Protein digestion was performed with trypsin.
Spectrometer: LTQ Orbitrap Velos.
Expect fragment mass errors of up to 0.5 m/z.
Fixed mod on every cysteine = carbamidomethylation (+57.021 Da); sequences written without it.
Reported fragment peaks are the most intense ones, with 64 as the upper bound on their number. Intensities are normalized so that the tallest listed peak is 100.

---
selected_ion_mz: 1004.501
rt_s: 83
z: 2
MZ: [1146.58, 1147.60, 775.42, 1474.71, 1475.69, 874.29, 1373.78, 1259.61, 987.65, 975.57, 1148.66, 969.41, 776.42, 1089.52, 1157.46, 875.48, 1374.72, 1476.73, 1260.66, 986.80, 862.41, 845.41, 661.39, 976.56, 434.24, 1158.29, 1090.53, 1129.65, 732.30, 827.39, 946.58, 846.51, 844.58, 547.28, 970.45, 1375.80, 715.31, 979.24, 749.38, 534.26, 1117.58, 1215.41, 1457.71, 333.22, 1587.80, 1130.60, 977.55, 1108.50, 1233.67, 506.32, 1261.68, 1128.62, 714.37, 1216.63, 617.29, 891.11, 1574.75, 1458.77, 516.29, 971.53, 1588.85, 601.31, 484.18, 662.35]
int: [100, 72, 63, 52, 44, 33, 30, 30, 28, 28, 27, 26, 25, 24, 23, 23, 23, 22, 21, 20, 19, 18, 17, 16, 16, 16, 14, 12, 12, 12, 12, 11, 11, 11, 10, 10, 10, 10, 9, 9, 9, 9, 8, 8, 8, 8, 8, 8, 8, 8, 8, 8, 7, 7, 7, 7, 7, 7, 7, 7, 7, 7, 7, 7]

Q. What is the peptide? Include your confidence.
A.
1. FDSAITNLGNTVTNLNSAR, almost certain

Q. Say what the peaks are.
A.
y3: 333.22
y7: 775.42
y8: 874.29
y9: 975.57
y10: 1089.52
y11: 1146.58
y12: 1259.61
y13: 1373.78
y14: 1474.71
y15: 1587.80
b5: 534.26
b7: 749.38
b8: 862.41
b12: 1233.67
y11-H2O: 1128.62
y14-NH3: 1457.71
b5-H2O: 516.29
b6-H2O: 617.29
b7-NH3: 732.30
b8-NH3: 845.41
b11-NH3: 1117.58
a5: 506.32
y7 isotope: 776.42
b8-NH3 isotope: 846.51
y8 isotope: 875.48
y9 isotope: 976.56
y10 isotope: 1090.53
y11 isotope: 1147.60
y12 isotope: 1260.66
y13 isotope: 1374.72
y14-NH3 isotope: 1458.77
y14 isotope: 1475.69
y15 isotope: 1588.85

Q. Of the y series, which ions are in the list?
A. y3, y7, y8, y9, y10, y11, y12, y13, y14 and y15.

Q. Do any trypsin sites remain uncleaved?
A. Missed sites: 0.